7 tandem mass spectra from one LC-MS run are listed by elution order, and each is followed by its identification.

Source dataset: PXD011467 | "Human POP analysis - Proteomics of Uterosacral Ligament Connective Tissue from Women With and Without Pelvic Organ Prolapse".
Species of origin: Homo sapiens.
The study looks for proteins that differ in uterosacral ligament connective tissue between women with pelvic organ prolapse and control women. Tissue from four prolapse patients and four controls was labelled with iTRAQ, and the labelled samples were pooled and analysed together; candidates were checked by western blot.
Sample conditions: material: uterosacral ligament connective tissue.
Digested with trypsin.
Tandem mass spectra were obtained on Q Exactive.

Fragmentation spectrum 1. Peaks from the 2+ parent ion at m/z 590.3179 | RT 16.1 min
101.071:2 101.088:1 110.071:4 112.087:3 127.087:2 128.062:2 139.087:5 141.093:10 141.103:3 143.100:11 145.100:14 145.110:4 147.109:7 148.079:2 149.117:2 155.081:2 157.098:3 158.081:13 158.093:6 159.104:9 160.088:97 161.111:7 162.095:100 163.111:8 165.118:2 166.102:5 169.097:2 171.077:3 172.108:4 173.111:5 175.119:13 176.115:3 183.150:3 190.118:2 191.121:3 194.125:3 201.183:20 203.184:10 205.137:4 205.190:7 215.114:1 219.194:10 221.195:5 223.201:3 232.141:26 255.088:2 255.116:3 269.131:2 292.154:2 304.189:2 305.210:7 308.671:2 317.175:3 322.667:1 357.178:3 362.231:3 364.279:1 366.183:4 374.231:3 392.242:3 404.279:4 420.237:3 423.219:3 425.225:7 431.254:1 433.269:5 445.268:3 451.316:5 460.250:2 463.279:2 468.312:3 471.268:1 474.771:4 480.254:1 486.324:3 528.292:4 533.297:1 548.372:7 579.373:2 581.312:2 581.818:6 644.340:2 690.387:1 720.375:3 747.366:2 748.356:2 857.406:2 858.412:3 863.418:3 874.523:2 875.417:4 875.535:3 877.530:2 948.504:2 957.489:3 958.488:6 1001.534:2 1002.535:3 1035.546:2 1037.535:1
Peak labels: y1 +R = 175.12; y2 +G = 232.14; y4 +ID = 460.25; y7 +GTE = 747.37; b1 +[+304.2054]-Q = 433.27; b4 +GTE = 720.38; b6 +ID = 948.50; y1-NH3 = 158.09; y2-NH3 = 215.11; parent-H2O²⁺ = 581.31; immonium Q = 101.07; immonium R-NH3 = 112.09
Peptide: [+304.2054]-QGTEIDGR, 0.90
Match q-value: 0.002 | Protein match: Nucleolin (NCL, P19338) | Observed mass: 1178.621 Da | Order not shown by the fragments: G2-E4, I5-D6

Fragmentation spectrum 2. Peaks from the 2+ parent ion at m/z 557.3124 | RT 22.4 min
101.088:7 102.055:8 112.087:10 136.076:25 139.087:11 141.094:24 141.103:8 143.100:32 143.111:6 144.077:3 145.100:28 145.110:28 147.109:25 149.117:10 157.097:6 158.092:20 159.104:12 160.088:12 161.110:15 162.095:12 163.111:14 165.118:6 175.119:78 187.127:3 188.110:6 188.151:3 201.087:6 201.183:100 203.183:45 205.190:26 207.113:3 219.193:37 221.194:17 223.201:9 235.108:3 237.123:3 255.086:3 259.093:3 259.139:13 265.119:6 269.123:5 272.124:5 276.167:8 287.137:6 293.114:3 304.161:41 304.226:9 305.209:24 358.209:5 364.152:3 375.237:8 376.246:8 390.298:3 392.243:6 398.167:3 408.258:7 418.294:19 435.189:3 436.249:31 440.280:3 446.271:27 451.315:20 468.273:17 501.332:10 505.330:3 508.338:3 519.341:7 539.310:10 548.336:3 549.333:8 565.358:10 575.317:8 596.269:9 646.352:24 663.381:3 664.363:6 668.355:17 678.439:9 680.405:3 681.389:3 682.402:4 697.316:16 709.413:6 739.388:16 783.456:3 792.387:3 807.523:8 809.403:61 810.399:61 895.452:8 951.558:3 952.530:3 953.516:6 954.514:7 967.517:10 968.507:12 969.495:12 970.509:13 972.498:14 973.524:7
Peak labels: y1 +R = 175.12; y2 +T = 276.17; y3 +V = 375.24; y4 +A = 446.27; y5 +E = 575.32; y6 +A = 646.35; b1 +[+304.2054]-Y = 468.27; b2 +A = 539.31; b3 +E = 668.36; b4 +A = 739.39; y1-NH3 = 158.09; y2-NH3 = 259.14; y3-NH3 = 358.21; a1 = 440.28; AEA internal = 272.12; immonium E = 102.06; immonium R-NH3 = 112.09; immonium Y = 136.08
Peptide: [+304.2054]-YAEAVTR, 0.99
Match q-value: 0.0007 | Protein match: Phosphoglycerate kinase 1 (PGK1, P00558) | Observed mass: 1112.610 Da | Order not shown by the fragments: none

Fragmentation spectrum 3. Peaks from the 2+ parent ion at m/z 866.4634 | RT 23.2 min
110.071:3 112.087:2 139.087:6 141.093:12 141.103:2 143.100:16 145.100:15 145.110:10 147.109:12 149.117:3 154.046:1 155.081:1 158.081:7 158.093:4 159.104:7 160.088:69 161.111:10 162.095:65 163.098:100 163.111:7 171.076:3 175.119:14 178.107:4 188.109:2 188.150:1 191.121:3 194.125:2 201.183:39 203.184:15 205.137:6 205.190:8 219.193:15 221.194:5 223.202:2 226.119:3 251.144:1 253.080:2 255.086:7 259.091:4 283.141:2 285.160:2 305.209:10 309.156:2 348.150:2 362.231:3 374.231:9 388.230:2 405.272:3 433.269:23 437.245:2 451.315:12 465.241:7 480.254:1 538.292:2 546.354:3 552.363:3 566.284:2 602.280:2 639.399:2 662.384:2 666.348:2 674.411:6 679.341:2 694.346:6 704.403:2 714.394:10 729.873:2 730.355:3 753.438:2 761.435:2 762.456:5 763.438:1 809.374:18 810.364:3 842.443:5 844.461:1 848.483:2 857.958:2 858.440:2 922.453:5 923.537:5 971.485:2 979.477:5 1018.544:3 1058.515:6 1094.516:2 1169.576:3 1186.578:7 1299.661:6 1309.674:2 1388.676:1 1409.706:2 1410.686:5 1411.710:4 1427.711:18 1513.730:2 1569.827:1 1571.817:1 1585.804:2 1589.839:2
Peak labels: y1 +R = 175.12; y4 +AAA = 388.23; y7 +PQT = 714.39; y8 +Q = 842.44; y9 +E = 971.49; y10 +S = 1058.52; y11 +Q = 1186.58; y12 +L = 1299.66; b1 +[+304.2054]-Q = 433.27; b2 +L = 546.35; b3 +Q = 674.41; b4 +S = 761.44; b6 +EQ = 1018.54; y1-NH3 = 158.09; a1 = 405.27; parent-NH3²⁺ = 857.96; immonium R-NH3 = 112.09
Peptide: [+304.2054]-QLQSEQPQTAAAR, 0.90
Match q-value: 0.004 | Protein match: V-type proton ATPase subunit H (ATP6V1H, Q9UI12) | Observed mass: 1730.912 Da | Order not shown by the fragments: P7-T9

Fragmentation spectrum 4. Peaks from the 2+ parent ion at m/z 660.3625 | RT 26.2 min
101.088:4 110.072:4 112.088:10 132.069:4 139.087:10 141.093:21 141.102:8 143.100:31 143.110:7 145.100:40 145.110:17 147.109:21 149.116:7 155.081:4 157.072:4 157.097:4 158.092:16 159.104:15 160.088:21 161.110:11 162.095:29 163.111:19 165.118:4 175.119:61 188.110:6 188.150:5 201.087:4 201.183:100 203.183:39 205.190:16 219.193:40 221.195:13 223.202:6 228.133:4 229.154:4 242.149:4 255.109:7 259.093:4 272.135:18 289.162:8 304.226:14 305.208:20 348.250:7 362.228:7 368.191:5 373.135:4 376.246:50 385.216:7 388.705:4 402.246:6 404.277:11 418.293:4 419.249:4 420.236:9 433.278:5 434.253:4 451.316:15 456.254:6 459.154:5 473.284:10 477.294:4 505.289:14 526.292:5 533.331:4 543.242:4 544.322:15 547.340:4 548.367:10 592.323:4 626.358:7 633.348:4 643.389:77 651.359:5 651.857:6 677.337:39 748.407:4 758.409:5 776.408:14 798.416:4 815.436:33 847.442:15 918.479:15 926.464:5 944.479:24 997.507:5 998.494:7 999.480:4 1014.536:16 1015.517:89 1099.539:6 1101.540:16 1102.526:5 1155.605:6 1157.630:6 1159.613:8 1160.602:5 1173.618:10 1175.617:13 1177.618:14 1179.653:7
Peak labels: y1 +R = 175.12; y2 +N = 289.16; y3 +L = 402.25; y4 +A = 473.28; y5 +A = 544.32; y6 +V = 643.39; y7 +D = 758.41; y8 +G = 815.44; y9 +E = 944.48; b1 +[+304.2054]-A = 376.25; b2 +E = 505.29; b4 +GD = 677.34; b5 +V = 776.41; b6 +A = 847.44; b7 +A = 918.48; y1-NH3 = 158.09; y2-NH3 = 272.14; y3-NH3 = 385.22; y4-NH3 = 456.25; y6-NH3 = 626.36; y8-NH3 = 798.42; y9-H2O = 926.46; a1 = 348.25; a2 = 477.29; parent-H2O²⁺ = 651.36; parent-NH3²⁺ = 651.86; VAA internal = 242.15; immonium R-NH3 = 112.09
Peptide: [+304.2054]-AEGDVAALNR, 0.99
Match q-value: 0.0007 | Protein match: Tropomyosin alpha-4 chain (TPM4, P67936) | Observed mass: 1318.710 Da | Order not shown by the fragments: none

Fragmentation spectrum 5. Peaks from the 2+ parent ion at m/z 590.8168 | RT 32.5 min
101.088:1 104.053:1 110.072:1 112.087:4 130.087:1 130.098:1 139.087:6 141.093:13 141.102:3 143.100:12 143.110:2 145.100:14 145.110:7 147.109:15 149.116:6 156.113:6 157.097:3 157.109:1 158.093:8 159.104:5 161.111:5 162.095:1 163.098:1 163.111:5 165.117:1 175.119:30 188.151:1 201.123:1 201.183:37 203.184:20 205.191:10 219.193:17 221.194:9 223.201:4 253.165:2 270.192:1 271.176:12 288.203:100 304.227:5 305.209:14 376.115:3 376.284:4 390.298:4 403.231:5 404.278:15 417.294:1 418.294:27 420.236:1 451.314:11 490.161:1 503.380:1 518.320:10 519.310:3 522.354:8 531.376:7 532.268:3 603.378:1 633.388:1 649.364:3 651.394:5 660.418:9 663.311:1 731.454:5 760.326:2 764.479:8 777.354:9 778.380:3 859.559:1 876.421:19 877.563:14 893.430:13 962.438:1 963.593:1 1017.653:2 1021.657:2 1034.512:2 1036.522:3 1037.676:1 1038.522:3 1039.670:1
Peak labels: y1 +R = 175.12; y2 +L = 288.20; y3 +D = 403.23; y4 +E = 532.27; y5 +M = 663.31; y6 +N = 777.35; b1 +[+304.2054]-V = 404.28; b2 +N = 518.32; b3 +M = 649.36; b5 +ED = 893.43; y1-H2O = 157.11; y1-NH3 = 158.09; y2-H2O = 270.19; y2-NH3 = 271.18; y6-NH3 = 760.33; a1 = 376.28; MED internal = 376.12; NMED internal = 490.16; immonium M = 104.05; immonium R-NH3 = 112.09
Peptide: [+304.2054]-VNMEDLR, 0.99
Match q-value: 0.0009 | Observed mass: 1179.619 Da | Order not shown by the fragments: none

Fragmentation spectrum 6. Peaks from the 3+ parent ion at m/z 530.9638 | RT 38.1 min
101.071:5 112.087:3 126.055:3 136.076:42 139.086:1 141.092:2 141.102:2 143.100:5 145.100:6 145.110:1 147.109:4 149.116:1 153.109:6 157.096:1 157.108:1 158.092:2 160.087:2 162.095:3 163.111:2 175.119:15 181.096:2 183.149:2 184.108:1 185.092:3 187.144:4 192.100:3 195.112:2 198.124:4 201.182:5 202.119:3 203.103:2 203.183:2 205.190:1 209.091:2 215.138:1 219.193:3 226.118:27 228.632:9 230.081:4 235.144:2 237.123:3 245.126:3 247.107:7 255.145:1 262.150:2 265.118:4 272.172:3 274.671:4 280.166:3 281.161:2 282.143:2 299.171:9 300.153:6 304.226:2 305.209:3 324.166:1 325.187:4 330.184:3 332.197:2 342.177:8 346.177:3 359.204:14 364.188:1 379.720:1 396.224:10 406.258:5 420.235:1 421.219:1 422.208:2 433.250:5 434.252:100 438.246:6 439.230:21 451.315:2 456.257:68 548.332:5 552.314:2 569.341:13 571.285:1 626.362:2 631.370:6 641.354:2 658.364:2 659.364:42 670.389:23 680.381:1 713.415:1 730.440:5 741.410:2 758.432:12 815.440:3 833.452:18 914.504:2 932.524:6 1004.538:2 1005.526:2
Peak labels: y1 +R = 175.12; y2 +S = 262.15; y3 +P = 359.20; y4 +P = 456.26; y4²⁺ = 228.63; y5 +L = 569.34; y6 +T = 670.39; y7 +Y = 833.45; y8 +V = 932.52; b1 +[+304.2054]-E = 434.25; b3 +PQ = 659.36; b4 +V = 758.43; y1-H2O = 157.11; y1-NH3 = 158.09; y2-NH3 = 245.13; y3-NH3 = 342.18; y4-H2O = 438.25; y4-NH3 = 439.23; y5-NH3 = 552.31; y7-H2O = 815.44; y8-H2O = 914.50; b3-H2O = 641.35; b4-NH3 = 741.41; b6-H2O = 1004.54; b6-NH3 = 1005.53; a1 = 406.26; a3 = 631.37; a4 = 730.44; PS-CO internal = 157.10; PS internal = 185.09; TL-CO internal = 187.14; PP internal = 195.11; PQ-CO internal = 198.12; TL internal = 215.14; PQ internal = 226.12; YT-CO internal = 237.12; YT-H2O internal = 247.11; YT internal = 265.12; PPS internal = 282.14; PQV internal = 325.19; VYT-H2O internal = 346.18; VYT internal = 364.19; immonium Q = 101.07; immonium R-NH3 = 112.09; immonium Y = 136.08
Peptide: [+304.2054]-EPQVYTLPPSR, 0.99
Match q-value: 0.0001 | Observed mass: 1589.870 Da | Order not shown by the fragments: P2-Q3

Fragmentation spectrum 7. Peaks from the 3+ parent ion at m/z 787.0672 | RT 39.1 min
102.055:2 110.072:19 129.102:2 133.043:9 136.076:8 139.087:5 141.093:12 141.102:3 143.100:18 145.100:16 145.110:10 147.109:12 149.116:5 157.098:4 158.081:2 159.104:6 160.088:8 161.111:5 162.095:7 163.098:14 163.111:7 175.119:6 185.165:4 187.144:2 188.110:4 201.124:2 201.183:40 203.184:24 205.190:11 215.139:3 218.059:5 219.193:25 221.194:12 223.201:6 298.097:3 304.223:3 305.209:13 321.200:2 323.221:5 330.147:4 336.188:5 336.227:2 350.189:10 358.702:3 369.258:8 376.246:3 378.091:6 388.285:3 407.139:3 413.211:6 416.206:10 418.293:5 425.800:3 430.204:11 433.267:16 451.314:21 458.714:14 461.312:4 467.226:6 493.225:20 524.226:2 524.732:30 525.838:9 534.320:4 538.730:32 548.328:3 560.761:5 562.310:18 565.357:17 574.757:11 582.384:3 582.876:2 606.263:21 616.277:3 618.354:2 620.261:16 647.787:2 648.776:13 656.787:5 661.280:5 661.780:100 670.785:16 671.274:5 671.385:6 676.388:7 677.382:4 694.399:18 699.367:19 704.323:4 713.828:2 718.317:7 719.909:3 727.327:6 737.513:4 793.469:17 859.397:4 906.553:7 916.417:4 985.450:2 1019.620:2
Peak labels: y1 +K[+304.2054] = 451.31; y2 +N = 565.36; y3 +E = 694.40; y4 +V = 793.47; y5 +L = 906.55; b1 +[+304.2054]-Q = 433.27; b2 +E = 562.31; b3 +H = 699.37; b3²⁺ = 350.19; b4 +C[+57.0215] = 859.40; b4²⁺ = 430.20; b5 +G = 916.42; b5²⁺ = 458.71; b6²⁺ +C[+57.0215] = 538.73; b7²⁺ +Y = 620.26; b8²⁺ +T = 670.79; b9²⁺ +L = 727.33; y2-NH3 = 548.33; y3-H2O = 676.39; y3-NH3 = 677.38; b8-H2O²⁺ = 661.78; b9-H2O²⁺ = 718.32; a2 = 534.32; TL-CO internal = 187.14; TL internal = 215.14; C[+57.0215]G internal = 218.06; HC[+57.0215] internal = 298.10; C[+57.0215]GC[+57.0215] internal = 378.09; immonium E = 102.06; immonium H = 110.07; immonium C(cam) = 133.04; immonium Y = 136.08; cleaved tag = 305.21
Peptide: [+304.2054]-QEHC[+57.0215]GC[+57.0215]YTLLVENK[+304.2054], 0.99
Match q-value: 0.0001 | Protein match: Myosin light chain kinase, smooth muscle (MYLK, Q15746) | Observed mass: 2358.180 Da | Order not shown by the fragments: none